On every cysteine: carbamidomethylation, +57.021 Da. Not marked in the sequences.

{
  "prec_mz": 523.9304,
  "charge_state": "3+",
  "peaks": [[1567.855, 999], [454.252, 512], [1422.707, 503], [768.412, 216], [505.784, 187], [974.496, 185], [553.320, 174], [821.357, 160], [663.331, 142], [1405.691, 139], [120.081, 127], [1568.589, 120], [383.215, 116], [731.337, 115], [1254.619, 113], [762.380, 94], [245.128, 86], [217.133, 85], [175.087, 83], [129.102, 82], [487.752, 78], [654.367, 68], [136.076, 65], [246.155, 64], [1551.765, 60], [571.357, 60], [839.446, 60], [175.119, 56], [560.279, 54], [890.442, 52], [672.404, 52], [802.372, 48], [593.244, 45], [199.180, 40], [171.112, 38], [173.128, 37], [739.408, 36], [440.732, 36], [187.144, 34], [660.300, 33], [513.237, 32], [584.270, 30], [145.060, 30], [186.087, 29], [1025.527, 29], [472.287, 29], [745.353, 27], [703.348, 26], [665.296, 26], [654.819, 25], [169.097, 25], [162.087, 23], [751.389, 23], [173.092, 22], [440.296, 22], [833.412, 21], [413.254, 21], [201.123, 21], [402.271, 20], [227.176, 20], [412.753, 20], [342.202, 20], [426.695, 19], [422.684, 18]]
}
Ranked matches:
1) FPATENAANTVAHAR (confidence 0.99)
Chemical formula: C67H104N22O22; Theoretical neutral mass: 1568.7696 Da; Mass error: -0.1 ppm; Intensity explained: 50%; Neutral mass: 1568.769 Da; Residues whose order the peaks leave open: T4-N6
Ions assigned: 120.081 [immonium F], 169.097 [int PA], 171.112 [int VA], 173.092 [int AT], 173.128 [int TV-28], 175.119 [y1], 186.087 [int NA], 201.123 [int TV], 217.133 [a2], 245.128 [b2], 246.155 [y2], 383.215 [y3], 454.252 [y4], 553.320 [y5], 584.270 [int PATENA], 654.367 [y6], 654.819 [y13-17(2+)], 660.300 [b6], 663.331 [y13(2+)], 703.348 [y14-17(2+)], 731.337 [b7], 751.389 [y7-17], 768.412 [y7], 802.372 [b8], 839.446 [y8], 1254.619 [y12], 1405.691 [y14-17], 1422.707 [y14]

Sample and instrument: The proteins underwent trypsin digestion. MS instrument: Orbitrap Fusion Lumos. Fragments with a clear isotope pattern were recalculated as singly charged ions.